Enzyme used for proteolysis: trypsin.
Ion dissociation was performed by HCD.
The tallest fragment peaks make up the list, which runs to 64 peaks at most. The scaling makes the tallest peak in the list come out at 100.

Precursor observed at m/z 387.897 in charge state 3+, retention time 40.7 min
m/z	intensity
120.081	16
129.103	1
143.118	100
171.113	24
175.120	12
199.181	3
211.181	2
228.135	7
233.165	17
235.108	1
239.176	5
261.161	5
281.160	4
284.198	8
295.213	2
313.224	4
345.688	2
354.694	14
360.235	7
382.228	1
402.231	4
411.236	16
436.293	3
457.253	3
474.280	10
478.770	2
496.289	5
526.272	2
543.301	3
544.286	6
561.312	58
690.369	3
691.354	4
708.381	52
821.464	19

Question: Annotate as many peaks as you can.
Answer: y1 175.120, y3 360.235, y4 474.280, y5 561.312, y5++ 281.160, y6 708.381, y6++ 354.694, y7 821.464, y7++ 411.236, y9++ 496.289, b2 171.113, b3 228.135, y4-NH3 457.253, y5-H2O 543.301, y5-NH3 544.286, y6-H2O 690.369, y6-NH3 691.354, y6-H2O++ 345.688, y7-H2O++ 402.231, b5-H2O 436.293, a2 143.118, LF-CO internal 233.165, FS internal 235.108, LF internal 261.161, LGI internal 284.198, F immonium 120.081

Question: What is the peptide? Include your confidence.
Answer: {"GLGILFSNGKR": "99%"}

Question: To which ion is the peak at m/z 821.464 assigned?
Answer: m/z: 821.464 | Ion: y7 | Description: the last 7 residues (LFSNGKR), charge 1+